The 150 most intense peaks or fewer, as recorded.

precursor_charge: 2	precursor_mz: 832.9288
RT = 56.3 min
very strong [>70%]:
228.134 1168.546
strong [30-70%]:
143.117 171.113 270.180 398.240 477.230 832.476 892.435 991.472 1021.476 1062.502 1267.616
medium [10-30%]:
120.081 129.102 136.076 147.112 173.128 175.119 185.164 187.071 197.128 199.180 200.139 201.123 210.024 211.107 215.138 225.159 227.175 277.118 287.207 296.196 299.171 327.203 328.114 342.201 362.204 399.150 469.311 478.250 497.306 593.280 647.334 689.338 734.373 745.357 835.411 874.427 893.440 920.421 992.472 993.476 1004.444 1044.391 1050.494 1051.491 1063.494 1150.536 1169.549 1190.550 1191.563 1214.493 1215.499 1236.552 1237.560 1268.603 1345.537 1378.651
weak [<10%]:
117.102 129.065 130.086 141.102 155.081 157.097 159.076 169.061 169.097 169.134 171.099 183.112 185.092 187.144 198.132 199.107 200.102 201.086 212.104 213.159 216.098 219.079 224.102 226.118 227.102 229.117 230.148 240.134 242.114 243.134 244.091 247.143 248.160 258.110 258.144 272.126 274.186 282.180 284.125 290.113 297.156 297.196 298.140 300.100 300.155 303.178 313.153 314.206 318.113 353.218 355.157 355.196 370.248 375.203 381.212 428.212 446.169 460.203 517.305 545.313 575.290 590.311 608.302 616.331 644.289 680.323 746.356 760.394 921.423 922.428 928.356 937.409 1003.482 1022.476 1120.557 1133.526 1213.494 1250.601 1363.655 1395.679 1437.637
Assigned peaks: y1 147.112; y2 248.160; y3 362.204; y4 477.230; y5 590.311; y6 647.334; y7 734.373; y8 835.411; y9 892.435; y10 1021.476; y11 1168.546; y12 1267.616; y13 1395.679; b2 171.113; b3 270.180; b4 398.240; b5 497.306; y1-H2O 129.102; y1-NH3 130.086; y2-H2O 230.148; y4-NH3 460.203; y9-H2O 874.427; y10-NH3 1004.444; y11-H2O 1150.536; y12-NH3 1250.601; y13-NH3 1378.651; y13-H2O²⁺ 689.338; b4-NH3 381.212; a2 143.117; a5 469.311; internal GT 159.076; internal EG-H2O 169.061; internal EG 187.071; internal VQ-CO 200.139; internal ID-CO 201.123; internal NT 216.098; internal VQ 228.134; internal ID 229.117; internal SGI-H2O 240.134; internal VF 247.143; internal SGI 258.144; internal FE 277.118; internal VVQ 327.203; internal QVF 375.203; Imm-F 120.081; y9 13C 893.440; y10 13C 1022.476; y11 13C 1169.549
Peptide call: AVVQVFEGTSGIDNTK [almost certain, 99%]
PTMs: none | Error: +0.8 ppm | Bond coverage: 14 of 15 | Protein: ATPase F1/V1/A1 complex alpha/beta subunit N-terminal domain-containing protein (PANT1444_LOCUS3518, A0A7S0HCX8) | Residues: 76-91 | Organism: Phaeocystis antarctica | Neutral mass: 1663.843 Da

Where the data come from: Material from Phaeocystis antarctica was analysed. Digest: trypsin. Instrument | Q Exactive.